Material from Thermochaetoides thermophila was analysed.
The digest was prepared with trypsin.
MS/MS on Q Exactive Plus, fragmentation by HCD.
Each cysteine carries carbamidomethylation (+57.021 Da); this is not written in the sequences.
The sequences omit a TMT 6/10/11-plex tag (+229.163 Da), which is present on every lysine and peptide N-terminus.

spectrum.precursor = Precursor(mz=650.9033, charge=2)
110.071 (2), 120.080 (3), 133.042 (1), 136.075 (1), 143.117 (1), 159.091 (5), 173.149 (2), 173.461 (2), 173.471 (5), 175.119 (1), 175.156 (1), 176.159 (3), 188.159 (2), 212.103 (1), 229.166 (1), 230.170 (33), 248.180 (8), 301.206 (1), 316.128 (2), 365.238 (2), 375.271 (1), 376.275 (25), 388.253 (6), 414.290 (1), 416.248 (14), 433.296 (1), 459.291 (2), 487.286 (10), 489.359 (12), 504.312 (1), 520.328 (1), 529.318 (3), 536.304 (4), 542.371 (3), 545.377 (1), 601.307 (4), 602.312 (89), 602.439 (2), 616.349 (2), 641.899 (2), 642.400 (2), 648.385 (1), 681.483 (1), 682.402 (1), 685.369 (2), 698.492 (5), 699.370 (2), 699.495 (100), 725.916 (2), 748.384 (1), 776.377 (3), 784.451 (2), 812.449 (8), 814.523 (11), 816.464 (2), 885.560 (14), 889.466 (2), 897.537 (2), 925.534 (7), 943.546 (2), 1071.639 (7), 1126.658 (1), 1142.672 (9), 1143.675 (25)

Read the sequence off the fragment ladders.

Since the precursor at m/z 650.9033 has charge 2+, its neutral mass is 1299.792 Da.

y ions: C-terminus first, starting mass water plus a proton (19.018):
y1 376.275: +357.257 = K(+229.16)
y2 489.359: +113.084 = L/I
y3 602.439: +113.080 = L/I
y4 699.495: +97.056 = P
y5 814.523: +115.028 = D
y6 885.560: +71.037 = A
Between the last y ion and the whole peptide (MH+): 415.24 = W with the terminal +229.16

In the b series, reading runs from the N-terminus and begins at a proton (1.007):
b1 416.248: +415.241 = W with the terminal +229.16
b2 487.286: +71.038 = A
b3 602.312: +115.026 = D
b4 699.370: +97.058 = P
b5 812.449: +113.079 = L/I
b6 925.534: +113.085 = L/I
Taking water and the last b ion from MH+ leaves 357.25 = K(+229.16)

Record: peptide WADPLLK, matched; mass 1299.796 Da, calculated. The masses do not tell L from I, so that choice is not read from the ladders.

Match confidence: 0.99
Explained peaks: 376.28 y1 +K, 489.36 y2 +L, 602.44 y3 +L, 699.50 y4 +P, 814.52 y5 +D, 885.56 y6 +A, 416.25 b1 +W, 487.29 b2 +A, 602.31 b3 +D, 699.37 b4 +P, 812.45 b5 +L, 925.53 b6 +L, 681.48 y4-H2O, 388.25 a1, 459.29 a2, 784.45 a5, 897.54 a6, 641.90 prec-H2O++, 159.09 imm. W, 230.17 whole tag, 642.40 prec-H2O++ M+1